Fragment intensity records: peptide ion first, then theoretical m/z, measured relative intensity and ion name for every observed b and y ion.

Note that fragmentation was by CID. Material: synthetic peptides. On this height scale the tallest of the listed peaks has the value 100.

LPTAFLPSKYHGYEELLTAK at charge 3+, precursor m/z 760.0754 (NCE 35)
• 312.192 → 3 <b3>
• 319.198 → 3 <y3>
• 383.229 → 5 <b4>
• 432.282 → 3 <y4>
• 478.284 → 2 <b9++>
• 512.271 → 8 <y9++>
• 530.297 → 10 <b5>
• 545.366 → 6 <y5>
• 559.816 → 3 <b10++>
• 580.801 → 10 <y10++>
• 628.345 → 16 <b11++>
• 643.381 → 21 <b6>
• 656.856 → 10 <b12++>
• 662.333 → 11 <y11++>
• 674.408 → 10 <y6>
• 726.380 → 8 <y12++>
• 738.388 → 55 <b13++>
• 769.896 → 3 <y13++>
• 802.909 → 5 <b14++>
• 803.451 → 21 <y7>
• 818.422 → 100 <y14++>
• 827.466 → 2 <b8>
• 867.430 → 5 <b15++>
• 874.965 → 47 <y15++>
• 923.972 → 5 <b16++>
• 948.499 → 60 <y16++>
• 955.561 → 3 <b9>
• 966.514 → 8 <y8>
• 980.514 → 5 <b17++>
• 984.017 → 35 <y17++>
• 1023.536 → 24 <y9>
• 1031.038 → 5 <b18++>
• 1034.541 → 79 <y18++>
• 1066.557 → 15 <b19++>
• 1083.068 → 6 <y19++>
• 1118.625 → 3 <b10>
• 1160.595 → 5 <y10>
• 1323.658 → 2 <y11>

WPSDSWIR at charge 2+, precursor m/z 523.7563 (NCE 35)
• 175.119 → 36 <y1>
• 284.139 → 23 <b2>
• 288.203 → 76 <y2>
• 371.171 → 5 <b3>
• 430.717 → 71 <y7++>
• 474.282 → 44 <y3>
• 486.198 → 8 <b4>
• 561.314 → 33 <y4>
• 573.230 → 3 <b5>
• 676.341 → 65 <y5>
• 763.373 → 88 <y6>
• 860.426 → 100 <y7>
• 872.394 → 5 <b7>

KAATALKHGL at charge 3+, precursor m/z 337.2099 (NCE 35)
• 189.123 → 17 <y2>
• 284.184 → 17 <y5++>
• 319.703 → 6 <y6++>
• 326.182 → 33 <y3>
• 370.227 → 6 <y7++>
• 405.745 → 28 <y8++>
• 411.253 → 17 <b8++>
• 439.764 → 11 <b9++>
• 441.264 → 100 <y9++>
• 443.261 → 11 <b5>
• 454.277 → 17 <y4>
• 567.361 → 6 <y5>

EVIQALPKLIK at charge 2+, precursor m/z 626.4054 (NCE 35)
• 229.118 → 13 <b2>
• 260.197 → 7 <y2>
• 299.718 → 2 <y5++>
• 342.202 → 6 <b3>
• 373.281 → 3 <y3>
• 440.269 → 2 <b8++>
• 455.808 → 14 <y8++>
• 470.261 → 5 <b4>
• 496.811 → 2 <b9++>
• 501.376 → 2 <y4>
• 512.350 → 100 <y9++>
• 541.298 → 16 <b5>
• 561.884 → 10 <y10++>
• 598.429 → 73 <y5>
• 654.382 → 12 <b6>
• 711.513 → 39 <y6>
• 782.550 → 65 <y7>
• 879.530 → 1 <b8>
• 910.608 → 41 <y8>
• 992.614 → 14 <b9>
• 1023.693 → 15 <y9>
• 1105.698 → 20 <b10>

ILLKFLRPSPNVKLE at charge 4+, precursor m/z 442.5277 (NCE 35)
• 227.175 → 14 <b2>
• 244.658 → 3 <y4++>
• 261.145 → 7 <y2>
• 350.205 → 7 <y6++>
• 356.902 → 3 <b9+++>
• 389.239 → 28 <y3>
• 427.268 → 57 <b11+++>
• 433.919 → 28 <y11+++>
• 488.308 → 32 <y4>
• 491.334 → 3 <b8++>
• 502.989 → 5 <b13+++>
• 514.312 → 100 <y13+++>
• 520.298 → 1 <y9++>
• 534.850 → 53 <b9++>
• 540.683 → 11 <b14+++>
• 552.007 → 49 <y14+++>
• 576.840 → 1 <y10++>
• 583.376 → 5 <b10++>
• 602.351 → 7 <y5>
• 640.398 → 33 <b11++>
• 650.375 → 5 <y11++>
• 689.932 → 7 <b12++>

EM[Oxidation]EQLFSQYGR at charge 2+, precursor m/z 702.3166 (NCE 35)
• 232.140 → 9 <y2>
• 277.085 → 2 <b2>
• 395.204 → 33 <y3>
• 406.128 → 1 <b3>
• 499.756 → 2 <y8++>
• 523.262 → 18 <y4>
• 534.186 → 2 <b4>
• 564.278 → 3 <y9++>
• 610.294 → 100 <y5>
• 637.795 → 2 <y10++>
• 647.271 → 9 <b5>
• 757.363 → 78 <y6>
• 794.339 → 12 <b6>
• 870.447 → 26 <y7>
• 881.371 → 2 <b7>
• 998.505 → 7 <y8>
• 1009.430 → 5 <b8>
• 1127.548 → 8 <y9>
• 1172.493 → 4 <b9>
• 1229.514 → 2 <b10>

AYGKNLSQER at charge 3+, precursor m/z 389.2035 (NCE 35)
• 235.108 → 10 <b2>
• 367.695 → 4 <b7++>
• 432.220 → 6 <y3>
• 466.251 → 100 <y8++>
• 519.252 → 2 <y4>
• 547.783 → 10 <y9++>